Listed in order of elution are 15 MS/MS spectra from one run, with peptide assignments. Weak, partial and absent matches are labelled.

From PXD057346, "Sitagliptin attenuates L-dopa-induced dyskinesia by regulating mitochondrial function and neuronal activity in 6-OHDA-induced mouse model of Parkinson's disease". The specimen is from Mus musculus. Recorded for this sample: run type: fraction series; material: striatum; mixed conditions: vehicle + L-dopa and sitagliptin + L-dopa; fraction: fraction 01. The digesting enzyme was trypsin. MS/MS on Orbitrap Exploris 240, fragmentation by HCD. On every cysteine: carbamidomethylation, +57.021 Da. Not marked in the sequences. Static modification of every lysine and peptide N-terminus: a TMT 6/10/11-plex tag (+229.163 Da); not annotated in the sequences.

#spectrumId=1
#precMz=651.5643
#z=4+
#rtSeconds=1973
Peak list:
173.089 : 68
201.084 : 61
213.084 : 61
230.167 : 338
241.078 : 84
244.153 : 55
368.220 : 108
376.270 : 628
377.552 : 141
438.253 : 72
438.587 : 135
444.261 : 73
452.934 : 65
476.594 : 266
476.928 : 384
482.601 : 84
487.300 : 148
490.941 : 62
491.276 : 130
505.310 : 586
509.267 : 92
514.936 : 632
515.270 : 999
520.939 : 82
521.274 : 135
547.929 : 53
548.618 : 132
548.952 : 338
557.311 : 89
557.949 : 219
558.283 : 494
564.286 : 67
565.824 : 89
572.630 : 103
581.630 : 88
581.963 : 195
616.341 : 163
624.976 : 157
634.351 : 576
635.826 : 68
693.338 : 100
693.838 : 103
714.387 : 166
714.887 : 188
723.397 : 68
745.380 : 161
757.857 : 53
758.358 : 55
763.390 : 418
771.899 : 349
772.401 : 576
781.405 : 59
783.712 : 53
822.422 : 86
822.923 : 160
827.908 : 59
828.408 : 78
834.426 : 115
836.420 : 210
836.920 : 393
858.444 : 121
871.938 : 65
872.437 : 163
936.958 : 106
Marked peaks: no ion series assigned
Possible sequences: none found
Measured neutral mass: 2602.228 Da

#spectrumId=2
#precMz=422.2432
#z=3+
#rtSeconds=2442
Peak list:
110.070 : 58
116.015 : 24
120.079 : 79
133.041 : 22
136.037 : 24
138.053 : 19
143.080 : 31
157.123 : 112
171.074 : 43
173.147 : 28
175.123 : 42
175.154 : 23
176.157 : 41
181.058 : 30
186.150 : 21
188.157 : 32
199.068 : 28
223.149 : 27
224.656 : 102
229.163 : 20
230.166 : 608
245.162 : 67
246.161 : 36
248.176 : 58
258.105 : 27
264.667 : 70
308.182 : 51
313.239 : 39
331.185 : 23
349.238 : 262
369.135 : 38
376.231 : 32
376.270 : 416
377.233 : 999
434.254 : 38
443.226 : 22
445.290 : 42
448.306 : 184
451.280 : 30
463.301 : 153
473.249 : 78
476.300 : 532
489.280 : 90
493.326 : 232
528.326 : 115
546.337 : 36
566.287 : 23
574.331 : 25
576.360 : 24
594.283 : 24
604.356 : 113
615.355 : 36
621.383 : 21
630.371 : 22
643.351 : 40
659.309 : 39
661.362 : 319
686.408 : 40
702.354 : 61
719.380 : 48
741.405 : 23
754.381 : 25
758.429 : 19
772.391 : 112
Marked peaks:
- 120.08: F immonium
- 143.08: internal T[-18.0106]S-CO
- 171.07: internal T[-18.0106]S
- 181.06: internal DT[-18.0106]-H2O
- 199.07: internal DT[-18.0106]
- 223.15: y2-H2O++
- 230.17: tag ion
- 264.67: y3-H2O++
- 331.19: y4++
- 349.24: a1
- 376.27: y1
- 377.23: b1
- 445.29: y2-H2O
- 448.31: a2
- 463.30: y2
- 476.30: b2
- 528.33: y3-H2O
- 546.34: y3
- 576.36: a3
- 604.36: b3
- 643.35: y4-H2O
- 661.36: y4
- 702.35: b4-NH3
- 719.38: b4
- 772.39: y5-NH3
Possible sequences:
1) FVQDT[-18.0106]SK, 80%
2) FVQDTS[-18.0106]K, 10%
Localization is not certain.
Measured neutral mass: 1263.708 Da

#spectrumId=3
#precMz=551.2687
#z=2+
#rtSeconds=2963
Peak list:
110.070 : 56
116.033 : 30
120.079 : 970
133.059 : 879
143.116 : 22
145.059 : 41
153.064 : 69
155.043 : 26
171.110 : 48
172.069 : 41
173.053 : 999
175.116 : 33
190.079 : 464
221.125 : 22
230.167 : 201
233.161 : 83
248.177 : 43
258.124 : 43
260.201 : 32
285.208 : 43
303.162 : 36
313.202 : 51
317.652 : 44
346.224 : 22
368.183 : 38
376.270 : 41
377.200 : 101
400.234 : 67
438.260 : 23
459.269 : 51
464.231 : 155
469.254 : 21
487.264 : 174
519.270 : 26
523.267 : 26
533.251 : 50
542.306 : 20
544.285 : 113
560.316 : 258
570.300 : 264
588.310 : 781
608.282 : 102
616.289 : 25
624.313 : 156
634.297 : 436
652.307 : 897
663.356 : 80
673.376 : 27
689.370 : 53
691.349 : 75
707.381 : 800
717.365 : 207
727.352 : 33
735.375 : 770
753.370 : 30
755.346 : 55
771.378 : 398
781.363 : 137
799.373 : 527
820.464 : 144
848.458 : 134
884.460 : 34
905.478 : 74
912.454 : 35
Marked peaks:
- 116.03: y1-NH3
- 120.08: F immonium
- 133.06: y1
- 143.12: internal IG-CO
- 171.11: internal IG
- 172.07: y2-H2O
- 173.05: y2-NH3
- 190.08: y2
- 230.17: tag ion
- 303.16: y3
- 377.20: b1
- 400.23: b2-CH4SO
- 464.23: b2
- 487.26: b3-CH4SO
- 519.27: parent-CH4SO++
- 523.27: a3
- 533.25: b3-H2O
- 588.31: b4-CH4SO
- 624.31: a4
- 634.30: b4-H2O
- 652.31: b4
- 735.38: b5-CH4SO
- 771.38: a5
- 781.36: b5-H2O
- 799.37: b5
- 848.46: b6-CH4SO
- 884.46: a6
- 905.48: b7-CH4SO
- 912.45: b6
Possible sequences:
1) M[+15.9949]SSTFIGN, 99%
Chemical formula: C44[13C]4H77N10[15N]O16S
Monoisotopic mass: 1100.5375 Da
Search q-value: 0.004
Measured neutral mass: 1100.523 Da

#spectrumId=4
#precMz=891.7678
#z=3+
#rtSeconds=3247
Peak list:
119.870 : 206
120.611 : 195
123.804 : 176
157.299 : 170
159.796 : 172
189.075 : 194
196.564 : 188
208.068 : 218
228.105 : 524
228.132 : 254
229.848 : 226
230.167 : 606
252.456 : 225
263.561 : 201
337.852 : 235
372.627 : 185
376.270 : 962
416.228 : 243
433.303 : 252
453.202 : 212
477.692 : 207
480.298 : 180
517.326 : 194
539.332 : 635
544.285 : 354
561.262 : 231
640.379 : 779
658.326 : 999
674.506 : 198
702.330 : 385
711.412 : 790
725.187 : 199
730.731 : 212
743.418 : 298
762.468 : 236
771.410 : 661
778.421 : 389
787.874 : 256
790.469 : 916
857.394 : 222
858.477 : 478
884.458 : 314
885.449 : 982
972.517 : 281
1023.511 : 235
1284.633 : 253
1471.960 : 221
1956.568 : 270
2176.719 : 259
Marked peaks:
- 228.13: internal NI
- 230.17: tag ion
- 376.27: y1
- 416.23: b2
- 539.33: y2
- 544.29: b3
- 640.38: y3
- 658.33: b4
- 711.41: y4
- 743.42: a5
- 771.41: b5
- 858.48: y5
- 885.45: b6
- 972.52: y6
- 1284.63: y9-NH3
Possible sequences:
1) N[+0.9840]AQNINPSSSQNSQNFATYK isolated at M+1, 60%
2) N[+0.9840]AQNINPSSSQN[+0.9840]SQNFATYK, 20%
3) N[+0.9840]AQNINPSSSQ[+0.9840]NSQNFATYK, 5%
Measured neutral mass: 2672.282 Da (M+1 peak)

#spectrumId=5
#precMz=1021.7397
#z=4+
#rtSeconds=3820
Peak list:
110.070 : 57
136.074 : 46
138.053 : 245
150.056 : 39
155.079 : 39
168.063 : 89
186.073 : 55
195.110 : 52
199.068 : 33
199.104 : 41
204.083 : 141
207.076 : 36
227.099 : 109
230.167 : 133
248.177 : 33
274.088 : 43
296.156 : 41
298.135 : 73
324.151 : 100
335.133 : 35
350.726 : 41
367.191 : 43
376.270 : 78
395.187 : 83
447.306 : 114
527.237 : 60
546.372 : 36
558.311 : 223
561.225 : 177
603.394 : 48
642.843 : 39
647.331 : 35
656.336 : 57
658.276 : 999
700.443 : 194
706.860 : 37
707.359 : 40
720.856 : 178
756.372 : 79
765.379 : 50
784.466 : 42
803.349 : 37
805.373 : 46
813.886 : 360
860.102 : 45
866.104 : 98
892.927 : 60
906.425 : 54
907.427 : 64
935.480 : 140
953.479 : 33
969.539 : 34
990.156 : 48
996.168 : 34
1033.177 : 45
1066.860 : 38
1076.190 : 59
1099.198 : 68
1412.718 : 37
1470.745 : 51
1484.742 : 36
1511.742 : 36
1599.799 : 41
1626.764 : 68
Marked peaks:
- 150.06: y1
- 155.08: internal PG
- 195.11: internal PP
- 199.10: internal PT
- 207.08: y2
- 227.10: internal PE
- 230.17: tag ion
- 298.14: internal PEA
- 324.15: internal PPE
- 335.13: y4
- 395.19: internal PPEA
- 558.31: b3
- 561.23: y6
- 647.33: b11-H2O++
- 656.34: b11++
- 658.28: y7
- 720.86: b12++
- 756.37: b13++
- 784.47: internal PTKLD
- 805.37: b14-NH3++
- 813.89: b14++
- 906.43: b16++
- 990.16: b25+++
- 1484.74: b25++
- 1511.74: b13
- 1626.76: b14
Possible sequences:
1) GRDPSPGLSSQEAN[+0.9840]GQPTKLDTSGQQESLPPEAGGM isolated at M+1, 80%
2) GRDPSPGLSSQEAN[+0.9840]GQPTKLDTSGQQ[+0.9840]ESLPPEAGGM, 5%
The 1 Da shift has two readings: isotope or deamidation.
Measured neutral mass: 4082.930 Da (M+1 peak)

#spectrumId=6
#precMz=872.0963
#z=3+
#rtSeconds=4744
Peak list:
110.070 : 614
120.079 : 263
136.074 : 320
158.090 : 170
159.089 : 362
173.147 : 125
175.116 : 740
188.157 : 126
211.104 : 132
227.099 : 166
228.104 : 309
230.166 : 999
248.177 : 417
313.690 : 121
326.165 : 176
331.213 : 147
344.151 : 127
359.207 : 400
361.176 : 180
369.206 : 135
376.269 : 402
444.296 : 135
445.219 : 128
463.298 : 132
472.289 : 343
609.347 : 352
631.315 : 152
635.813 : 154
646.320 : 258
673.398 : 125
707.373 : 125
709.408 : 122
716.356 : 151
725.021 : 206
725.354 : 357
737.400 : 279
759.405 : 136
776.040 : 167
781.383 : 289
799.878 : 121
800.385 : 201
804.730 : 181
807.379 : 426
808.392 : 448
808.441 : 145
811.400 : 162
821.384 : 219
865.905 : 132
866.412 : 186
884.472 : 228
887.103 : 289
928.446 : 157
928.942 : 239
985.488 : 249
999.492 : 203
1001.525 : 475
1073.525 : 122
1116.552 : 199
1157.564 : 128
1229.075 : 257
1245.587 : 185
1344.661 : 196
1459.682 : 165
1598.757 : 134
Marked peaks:
- 110.07: H immonium
- 120.08: F immonium
- 158.09: y1-NH3
- 159.09: W immonium
- 175.12: y1
- 230.17: tag ion
- 331.21: a1
- 344.15: y3-NH3
- 359.21: b1
- 361.18: y3
- 369.21: b4++
- 444.30: a2
- 472.29: b2
- 609.35: b3
- 635.81: b8++
- 646.32: y5
- 709.41: a4
- 737.40: b4
- 759.41: y6
- 799.88: y13-NH3++
- 800.39: y13-NH3++ isotope
- 807.38: b11++
- 808.39: y13++
- 865.91: y14++
- 866.41: parent-NH3+++
- 884.47: b5
- 928.45: b13++
- 928.94: b13++ isotope
- 999.49: b6
- 1001.53: y8
- 1116.55: y9
- 1245.59: y10
- 1344.66: y11
- 1459.68: y12
- 1598.76: y13-NH3
Possible sequences:
1) EIHQFN[+0.9840]RDVEDEILWVGER, 99%
Chemical formula: C113[13C]4H177N30[15N]O37
Monoisotopic mass: 2613.3026 Da
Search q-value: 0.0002
Measured neutral mass: 2613.267 Da

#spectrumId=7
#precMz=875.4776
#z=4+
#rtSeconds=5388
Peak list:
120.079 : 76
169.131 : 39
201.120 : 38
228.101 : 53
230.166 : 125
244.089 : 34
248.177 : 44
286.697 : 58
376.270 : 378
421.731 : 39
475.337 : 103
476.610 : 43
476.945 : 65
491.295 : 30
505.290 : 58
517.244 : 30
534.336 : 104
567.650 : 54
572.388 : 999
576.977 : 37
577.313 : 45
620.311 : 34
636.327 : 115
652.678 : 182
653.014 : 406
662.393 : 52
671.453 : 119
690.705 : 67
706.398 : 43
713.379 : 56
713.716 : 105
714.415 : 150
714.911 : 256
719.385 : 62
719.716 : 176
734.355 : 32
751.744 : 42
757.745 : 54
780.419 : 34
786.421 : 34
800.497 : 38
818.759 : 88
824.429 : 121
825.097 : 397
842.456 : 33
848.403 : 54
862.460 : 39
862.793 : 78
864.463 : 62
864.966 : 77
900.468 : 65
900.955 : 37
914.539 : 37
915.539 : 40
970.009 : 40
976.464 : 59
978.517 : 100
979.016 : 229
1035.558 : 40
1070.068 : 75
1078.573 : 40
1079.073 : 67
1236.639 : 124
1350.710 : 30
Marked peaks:
- 201.12: internal LS
- 230.17: tag ion
- 244.09: internal NE
- 286.70: y3++
- 376.27: y1
- 421.73: b6++
- 475.34: y2
- 476.61: b9+++
- 476.95: b9+++ isotope
- 572.39: y3
- 576.98: b12+++
- 577.31: b12+++ isotope
- 653.01: b14+++
- 671.45: y4
- 690.71: b15+++
- 706.40: y11-H2O++
- 714.42: b9++
- 714.91: b9++ isotope
- 719.72: b16+++
- 786.42: b18+++
- 800.50: y5
- 842.46: b6
- 862.46: b20+++
- 862.79: b20+++ isotope
- 864.97: b12++
- 900.47: b21+++
- 914.54: y6
- 915.54: y6 isotope
- 970.01: b14-H2O++
- 979.02: b14++
- 1035.56: b15++
- 1070.07: b16-H2O++
- 1079.07: b16++
- 1236.64: b19++
Possible sequences:
1) GGNLRDKLDGN[+0.9840]ELDLSLSDLNEVPVK, 80%
Measured neutral mass: 3497.881 Da

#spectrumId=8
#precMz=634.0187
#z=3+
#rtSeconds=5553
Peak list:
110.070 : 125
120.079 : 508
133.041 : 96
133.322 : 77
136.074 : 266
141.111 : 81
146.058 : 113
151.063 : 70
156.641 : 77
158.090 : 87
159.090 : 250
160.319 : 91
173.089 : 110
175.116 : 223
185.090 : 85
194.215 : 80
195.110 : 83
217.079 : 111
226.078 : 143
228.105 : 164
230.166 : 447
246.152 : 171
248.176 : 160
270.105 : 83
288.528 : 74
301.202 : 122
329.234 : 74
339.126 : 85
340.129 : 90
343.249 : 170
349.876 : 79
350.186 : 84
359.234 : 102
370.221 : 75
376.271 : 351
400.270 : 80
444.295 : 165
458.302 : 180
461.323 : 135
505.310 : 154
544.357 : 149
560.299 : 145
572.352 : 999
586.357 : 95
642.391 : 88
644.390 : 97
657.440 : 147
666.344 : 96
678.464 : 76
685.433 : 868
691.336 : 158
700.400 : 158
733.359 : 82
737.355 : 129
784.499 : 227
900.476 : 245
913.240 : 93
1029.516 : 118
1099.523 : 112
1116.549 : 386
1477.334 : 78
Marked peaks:
- 158.09: y1-NH3
- 175.12: y1
- 217.08: internal SE
- 230.17: tag ion
- 246.15: y2
- 343.25: b1
- 359.23: y3
- 444.30: b2
- 458.30: y4
- 544.36: a3
- 572.35: b3
- 586.36: y5
- 657.44: a4
- 685.43: b4
- 700.40: y6
- 784.50: b5
- 900.48: y8
- 1029.52: y9
- 1099.52: y10-NH3
- 1116.55: y10
Possible sequences:
1) ITQLVSEQ[+0.9840]ANQVLAR, 85%
2) ITQLVSEQAN[+0.9840]QVLAR, 10%
Localization is not certain.
Chemical formula: C79[13C]4H143N22[15N]O27
Monoisotopic mass: 1899.0628 Da
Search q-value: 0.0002
Measured neutral mass: 1899.034 Da

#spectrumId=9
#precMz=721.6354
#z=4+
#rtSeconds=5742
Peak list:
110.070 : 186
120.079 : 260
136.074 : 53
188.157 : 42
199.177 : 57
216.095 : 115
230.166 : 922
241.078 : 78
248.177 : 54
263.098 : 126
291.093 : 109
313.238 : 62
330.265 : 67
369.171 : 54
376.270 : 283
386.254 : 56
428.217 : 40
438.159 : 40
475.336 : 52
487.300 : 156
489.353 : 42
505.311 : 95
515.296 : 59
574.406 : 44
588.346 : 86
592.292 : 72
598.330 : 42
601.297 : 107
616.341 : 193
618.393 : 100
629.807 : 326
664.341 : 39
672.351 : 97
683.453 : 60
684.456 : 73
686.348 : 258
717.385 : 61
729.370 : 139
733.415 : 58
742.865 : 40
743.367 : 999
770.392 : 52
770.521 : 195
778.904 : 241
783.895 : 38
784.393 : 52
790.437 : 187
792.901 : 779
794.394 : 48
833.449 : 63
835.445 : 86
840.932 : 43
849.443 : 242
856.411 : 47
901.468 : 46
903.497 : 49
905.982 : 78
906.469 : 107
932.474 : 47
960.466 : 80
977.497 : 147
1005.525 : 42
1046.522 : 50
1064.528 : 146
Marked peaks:
- 110.07: H immonium
- 136.07: Y immonium
- 216.10: internal SQ
- 230.17: tag ion
- 241.08: internal EE[-18.0106]
- 376.27: y1
- 428.22: y5-H2O++
- 487.30: y2-H2O
- 505.31: y2
- 592.29: b9-H2O++
- 598.33: y3-H2O
- 601.30: b9++
- 616.34: y3
- 629.81: b10++
- 664.34: b4
- 686.35: b11++
- 743.37: b12++
- 783.90: b13-H2O++
- 784.39: b13-NH3++
- 792.90: b13++
- 833.45: y13-NH3++
- 840.93: b14-NH3++
- 849.44: b14++
- 856.41: y5-NH3
- 905.98: b15++
- 906.47: b6
- 960.47: y6
- 977.50: b7
- 1046.52: b8-H2O
- 1064.53: b8
Possible sequences:
1) AYAEELASHGLNVILISQEE[-18.0106]EK, 55%
2) AYAEELASHGLNVILISQEEE[-18.0106]K, 30%
Localization is not certain.
Measured neutral mass: 2882.512 Da

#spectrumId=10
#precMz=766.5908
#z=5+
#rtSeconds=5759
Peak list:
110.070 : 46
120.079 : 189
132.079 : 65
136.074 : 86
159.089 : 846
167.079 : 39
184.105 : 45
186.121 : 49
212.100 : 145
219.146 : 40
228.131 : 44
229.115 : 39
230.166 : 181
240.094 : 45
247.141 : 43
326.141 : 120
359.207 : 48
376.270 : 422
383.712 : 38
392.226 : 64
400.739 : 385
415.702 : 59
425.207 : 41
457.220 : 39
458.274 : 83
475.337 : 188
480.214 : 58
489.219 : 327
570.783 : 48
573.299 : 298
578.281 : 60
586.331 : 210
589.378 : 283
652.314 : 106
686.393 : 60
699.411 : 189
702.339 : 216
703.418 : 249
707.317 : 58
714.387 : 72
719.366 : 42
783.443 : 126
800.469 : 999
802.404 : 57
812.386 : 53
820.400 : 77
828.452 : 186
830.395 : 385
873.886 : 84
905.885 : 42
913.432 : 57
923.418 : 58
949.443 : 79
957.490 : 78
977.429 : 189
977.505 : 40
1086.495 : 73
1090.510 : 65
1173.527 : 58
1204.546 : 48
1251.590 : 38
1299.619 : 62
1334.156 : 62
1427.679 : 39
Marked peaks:
- 120.08: F immonium
- 136.07: Y immonium
- 159.09: W immonium
- 184.11: internal PN-CO
- 212.10: internal PN
- 219.15: internal FV-CO
- 228.13: internal LN
- 229.12: internal VE
- 230.17: tag ion
- 247.14: internal FV
- 326.14: internal PNN
- 359.21: b1
- 376.27: y1
- 392.23: y5-NH3++
- 400.74: y5++
- 425.21: internal PNNV
- 458.27: b2
- 475.34: y2
- 573.30: b3
- 589.38: y3
- 686.39: y4-NH3
- 702.34: b4
- 703.42: y4
- 783.44: y5-NH3
- 800.47: y5
- 802.40: a5
- 812.39: b5-H2O
- 830.40: b5
- 913.43: b6-CH4SO
- 977.43: b6
- 1090.51: b7
- 1204.55: b8
- 1251.59: b17++
Possible sequences:
1) EVDEQM[+15.9949]LNVQN[+0.9840]KNSSYFVEWIPNNVK, 40%
2) EVDEQM[+15.9949]LNVQNKN[+0.9840]SSYFVEWIPNNVK, 40%
3) EVDEQM[+15.9949]LNVQ[+0.9840]NKNSSYFVEWIPNNVK, 10%
Localization is not certain.
Measured neutral mass: 3827.918 Da

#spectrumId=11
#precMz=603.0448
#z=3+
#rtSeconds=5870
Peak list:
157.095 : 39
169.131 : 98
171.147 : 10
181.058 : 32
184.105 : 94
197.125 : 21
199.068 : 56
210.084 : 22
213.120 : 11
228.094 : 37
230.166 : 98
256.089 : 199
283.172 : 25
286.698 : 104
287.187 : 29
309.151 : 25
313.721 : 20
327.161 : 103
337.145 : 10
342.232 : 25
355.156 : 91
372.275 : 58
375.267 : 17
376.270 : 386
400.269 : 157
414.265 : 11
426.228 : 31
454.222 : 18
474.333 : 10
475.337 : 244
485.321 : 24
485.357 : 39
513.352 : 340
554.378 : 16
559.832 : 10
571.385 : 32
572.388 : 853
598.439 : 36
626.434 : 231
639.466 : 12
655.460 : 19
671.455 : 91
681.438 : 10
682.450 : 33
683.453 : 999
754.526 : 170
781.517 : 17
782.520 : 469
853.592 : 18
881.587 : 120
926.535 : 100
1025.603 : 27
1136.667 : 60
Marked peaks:
- 157.10: internal GV
- 169.13: internal VP-CO
- 181.06: internal T[-18.0106]D-H2O
- 197.13: internal VP
- 199.07: internal T[-18.0106]D
- 230.17: tag ion
- 256.09: internal GT[-18.0106]D
- 286.70: y3++
- 287.19: b1
- 355.16: internal VGT[-18.0106]D
- 372.28: a2
- 376.27: y1
- 400.27: b2
- 475.34: y2
- 485.36: a3
- 513.35: b3
- 554.38: y3-H2O
- 572.39: y3
- 598.44: a4
- 626.43: b4
- 655.46: a5
- 671.46: y4
- 683.45: b5
- 754.53: a6
- 782.52: b6
- 853.59: a7
- 881.59: b7
- 926.54: y7
- 1025.60: y8
- 1136.67: b10
Possible sequences:
1) GILLGVVGT[-18.0106]DVPVK, 60%
2) GILLGVVGTD[-18.0106]VPVK, 30%
Localization is not certain.
Measured neutral mass: 1806.113 Da

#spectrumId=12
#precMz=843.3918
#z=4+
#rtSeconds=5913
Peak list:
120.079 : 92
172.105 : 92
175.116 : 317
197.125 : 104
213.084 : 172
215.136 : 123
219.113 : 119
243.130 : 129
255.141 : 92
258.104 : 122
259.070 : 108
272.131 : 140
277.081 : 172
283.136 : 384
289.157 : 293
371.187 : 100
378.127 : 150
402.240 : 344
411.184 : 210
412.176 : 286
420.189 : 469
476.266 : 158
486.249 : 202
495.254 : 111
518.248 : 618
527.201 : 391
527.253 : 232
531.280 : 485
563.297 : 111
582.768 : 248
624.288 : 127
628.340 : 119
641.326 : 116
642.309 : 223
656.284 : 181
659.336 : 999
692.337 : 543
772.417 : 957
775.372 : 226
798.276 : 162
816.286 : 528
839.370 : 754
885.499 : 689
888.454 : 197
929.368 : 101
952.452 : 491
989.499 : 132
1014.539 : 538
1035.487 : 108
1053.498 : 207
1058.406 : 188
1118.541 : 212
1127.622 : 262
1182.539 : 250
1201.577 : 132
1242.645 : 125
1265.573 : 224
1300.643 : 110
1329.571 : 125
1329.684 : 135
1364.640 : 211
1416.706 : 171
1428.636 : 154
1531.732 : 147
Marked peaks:
- 175.12: y1
- 197.13: internal VP
- 215.14: internal LT
- 243.13: internal LE
- 258.10: internal QE
- 259.07: internal EM[+15.9949]-H2O
- 272.13: y2-NH3
- 277.08: internal EM[+15.9949]
- 283.14: internal PGQ
- 289.16: y2
- 371.19: internal LQE
- 378.13: internal TEM[+15.9949]
- 402.24: y3
- 412.18: internal PGQE
- 527.20: internal PGQED
- 531.28: y4
- 641.33: y5-H2O
- 642.31: y5-NH3
- 659.34: y5
- 772.42: y6
- 839.37: b5
- 885.50: y7
- 952.45: b6
- 1014.54: y8
- 1035.49: b7-H2O
- 1053.50: b7
- 1127.62: y9
- 1182.54: b8
- 1242.65: y10
- 1265.57: b9-CH4SO
- 1329.57: b9
- 1329.68: y11
- 1364.64: b10-CH4SO
- 1416.71: y12
- 1428.64: b10
- 1531.73: y13
Possible sequences:
1) VM[+31.9898]SEMLTEM[+15.9949]VPGQEDSSDLELLQELNR, 70%
2) VMSEM[+31.9898]LTEM[+15.9949]VPGQEDSSDLELLQELNR, 15%
Localization is not certain.
Measured neutral mass: 3369.538 Da

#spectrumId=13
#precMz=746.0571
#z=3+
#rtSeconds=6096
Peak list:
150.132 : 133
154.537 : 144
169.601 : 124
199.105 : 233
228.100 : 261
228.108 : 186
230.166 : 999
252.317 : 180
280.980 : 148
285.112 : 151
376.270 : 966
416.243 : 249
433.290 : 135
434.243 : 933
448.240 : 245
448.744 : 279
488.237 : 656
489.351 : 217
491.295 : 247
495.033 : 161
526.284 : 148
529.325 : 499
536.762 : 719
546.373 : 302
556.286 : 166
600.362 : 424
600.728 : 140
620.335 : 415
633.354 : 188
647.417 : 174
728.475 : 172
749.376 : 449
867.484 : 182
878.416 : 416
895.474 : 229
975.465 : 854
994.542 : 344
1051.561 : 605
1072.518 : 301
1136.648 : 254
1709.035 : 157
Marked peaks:
- 230.17: tag ion
- 376.27: y1
- 416.24: b1
- 488.24: y6++
- 491.30: y2
- 529.33: b2
- 536.76: y7++
- 600.36: b3
- 620.34: y3
- 749.38: y4
- 867.48: a6
- 878.42: y5
- 895.47: b6
- 975.47: y6
- 994.54: b7
- 1051.56: b8
- 1072.52: y7
Possible sequences:
1) WLAES[-18.0106]PVGLPPEEEDK, 70%
2) WLAE[-18.0106]SPVGLPPEEEDK, 20%
Localization is not certain.
Measured neutral mass: 2235.149 Da

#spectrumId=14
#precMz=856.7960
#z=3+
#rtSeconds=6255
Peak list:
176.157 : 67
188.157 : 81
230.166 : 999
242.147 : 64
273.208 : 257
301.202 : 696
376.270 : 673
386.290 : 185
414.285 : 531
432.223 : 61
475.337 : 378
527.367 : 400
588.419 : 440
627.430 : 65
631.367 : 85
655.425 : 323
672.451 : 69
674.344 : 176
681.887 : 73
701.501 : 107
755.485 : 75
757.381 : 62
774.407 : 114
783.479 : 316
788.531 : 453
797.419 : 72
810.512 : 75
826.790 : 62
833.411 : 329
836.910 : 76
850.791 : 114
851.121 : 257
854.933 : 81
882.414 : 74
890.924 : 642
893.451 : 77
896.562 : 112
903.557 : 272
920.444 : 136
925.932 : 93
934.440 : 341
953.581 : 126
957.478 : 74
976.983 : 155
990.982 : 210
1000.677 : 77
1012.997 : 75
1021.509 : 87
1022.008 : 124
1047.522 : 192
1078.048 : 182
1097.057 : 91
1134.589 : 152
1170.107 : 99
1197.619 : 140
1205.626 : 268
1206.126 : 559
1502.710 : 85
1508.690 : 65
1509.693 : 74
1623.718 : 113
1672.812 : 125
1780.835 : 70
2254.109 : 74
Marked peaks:
- 230.17: tag ion
- 242.15: internal LQ
- 273.21: a1
- 301.20: b1
- 376.27: y1
- 386.29: a2
- 414.29: b2
- 475.34: y2
- 527.37: b3
- 588.42: y3
- 627.43: a4
- 655.43: b4
- 701.50: y4
- 755.49: a5
- 783.48: b5
- 788.53: y5
- 836.91: y13++
- 850.79: parent-H2O+++
- 851.12: parent-NH3+++
- 893.45: y14++
- 896.56: b6
- 903.56: y6
- 953.58: b7
- 957.48: y15++
- 1013.00: y16-NH3++
- 1021.51: y16++
- 1022.01: y16++ isotope
- 1078.05: y17++
- 1134.59: y18++
- 1502.71: y11
- 1672.81: y13
- 1780.84: b14
Possible sequences:
1) AILQQLGLNSTCDDSILVK with a sodium ion in place of a proton (+21.982 Da) (unlocalised), 90%
Measured neutral mass: 2567.366 Da

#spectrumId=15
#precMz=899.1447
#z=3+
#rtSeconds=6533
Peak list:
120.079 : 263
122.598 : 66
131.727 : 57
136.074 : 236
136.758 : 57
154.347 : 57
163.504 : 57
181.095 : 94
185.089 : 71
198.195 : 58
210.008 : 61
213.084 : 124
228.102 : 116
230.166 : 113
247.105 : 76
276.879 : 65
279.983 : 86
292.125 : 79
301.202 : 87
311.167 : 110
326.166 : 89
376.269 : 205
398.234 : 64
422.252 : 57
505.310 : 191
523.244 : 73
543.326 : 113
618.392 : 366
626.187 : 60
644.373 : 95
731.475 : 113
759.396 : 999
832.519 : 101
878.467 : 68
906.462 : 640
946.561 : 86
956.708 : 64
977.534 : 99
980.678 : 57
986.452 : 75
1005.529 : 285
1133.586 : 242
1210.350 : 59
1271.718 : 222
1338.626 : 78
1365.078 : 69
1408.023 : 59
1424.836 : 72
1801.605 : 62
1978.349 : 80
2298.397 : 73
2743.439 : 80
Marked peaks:
- 120.08: F immonium
- 136.07: Y immonium
- 185.09: internal PD-CO
- 213.08: internal PD
- 230.17: tag ion
- 292.13: internal QY
- 301.20: b1
- 326.17: internal PDL
- 376.27: y1
- 505.31: y2
- 543.33: b3
- 618.39: y3
- 644.37: b4
- 731.48: y4
- 759.40: b5
- 832.52: y5
- 878.47: a6
- 906.46: b6
- 946.56: y6
- 977.53: a7
- 1005.53: b7
- 1133.59: b8
- 1271.72: y9
Possible sequences:
1) AIQ[+0.9840]TDFVQYQPDLNTILEK, 95%
Chemical formula: C117[13C]8H197N25[15N]2O38
Monoisotopic mass: 2694.4522 Da
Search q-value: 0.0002
Measured neutral mass: 2694.412 Da